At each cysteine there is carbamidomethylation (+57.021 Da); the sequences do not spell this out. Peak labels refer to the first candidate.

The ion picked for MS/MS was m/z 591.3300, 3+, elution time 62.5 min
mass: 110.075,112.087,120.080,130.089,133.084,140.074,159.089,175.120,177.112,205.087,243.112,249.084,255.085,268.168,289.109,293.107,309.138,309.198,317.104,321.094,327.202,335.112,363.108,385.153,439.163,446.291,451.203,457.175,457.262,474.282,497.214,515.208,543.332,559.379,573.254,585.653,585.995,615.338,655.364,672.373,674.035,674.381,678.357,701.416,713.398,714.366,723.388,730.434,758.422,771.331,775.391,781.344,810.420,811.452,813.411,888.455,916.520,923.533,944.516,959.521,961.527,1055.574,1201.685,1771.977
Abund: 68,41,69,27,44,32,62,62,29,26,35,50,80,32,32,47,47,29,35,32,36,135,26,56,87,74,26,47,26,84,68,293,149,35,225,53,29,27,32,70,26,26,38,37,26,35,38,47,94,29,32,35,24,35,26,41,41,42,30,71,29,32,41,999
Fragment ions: 175.120 -> y1 +R | 543.332 -> y5 | 672.373 -> y6 +E | 723.388 -> y13^2 | 474.282 -> b4 | 701.416 -> b7 +IGG | 758.422 -> b8 +G | 944.516 -> b9 +W | 615.338 -> b11^2 +RE | 811.452 -> y7-NH3 | 309.198 -> b3-H2O | 457.262 -> b4-NH3 | 446.291 -> a4 | 916.520 -> a9 | 585.653 -> prec-NH3^3 | 1771.977 -> prec | 112.087 -> imm R-NH3 | 120.080 -> imm F | 159.089 -> imm W
Peptide: RGLFIGGGWREPTLGR
Certainty: 99%
Modified residues: none | Chemical formula: C80H126N26O20 | Monoisotopic mass: 1770.9642 Da | Bond coverage: 8 of 15 | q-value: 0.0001

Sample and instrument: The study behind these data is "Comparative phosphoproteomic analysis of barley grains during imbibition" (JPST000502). The sample: organism: Hordeum vulgare; strain: Golden Promise; material: embryo; extract: phosphopeptide enrichment (HAMMOC, titania). The protease here was trypsin. MS instrument: TripleTOF 5600.